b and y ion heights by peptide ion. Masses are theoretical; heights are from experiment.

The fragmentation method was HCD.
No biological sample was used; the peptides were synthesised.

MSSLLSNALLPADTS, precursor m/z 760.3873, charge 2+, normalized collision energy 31
207.098   11 <y2>
219.080   2 <b2>
306.112   3 <b3>
322.124   4 <y3>
393.162   2 <y4>
419.196   4 <b4>
490.214   100 <y5>
532.280   3 <b5>
603.298   16 <y6>
804.392   11 <b8>
917.476   7 <b9>
1030.560   5 <b10>

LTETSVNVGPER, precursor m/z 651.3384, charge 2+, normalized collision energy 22
175.119   8 <y1>
215.139   46 <b2>
344.182   8 <b3>
401.214   22 <y3>
445.229   19 <b4>
458.236   100 <y4>
532.261   14 <b5>
544.273   33 <y10^2>
557.304   26 <y5>
594.796   28 <y11^2>
631.330   15 <b6>
671.347   71 <y6>
745.373   16 <b7>
770.416   31 <y7>
844.441   22 <b8>
857.448   40 <y8>
958.495   43 <y9>
1087.538   35 <y10>

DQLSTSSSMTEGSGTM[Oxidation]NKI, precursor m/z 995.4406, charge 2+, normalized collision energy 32
244.093   100 <b2>
260.197   5 <y2>
357.177   16 <b3>
374.240   5 <y3>
444.209   4 <b4>
521.275   5 <y4>
527.248   3 <y10^2>
679.344   3 <y6>
823.398   8 <y8>

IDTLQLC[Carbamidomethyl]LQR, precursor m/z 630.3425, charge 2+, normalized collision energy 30
175.119   12 <y1>
229.118   31 <b2>
303.178   11 <y2>
330.166   41 <b3>
409.221   4 <y6^2>
416.262   13 <y3>
443.250   6 <b4>
465.763   4 <y7^2>
516.287   3 <y8^2>
571.309   8 <b5>
576.292   52 <y4>
684.393   2 <b6>
689.376   79 <y5>
817.435   100 <y6>
844.423   1 <b7>
930.519   27 <y7>
957.507   1 <b8>
1031.567   30 <y8>
1146.594   23 <y9>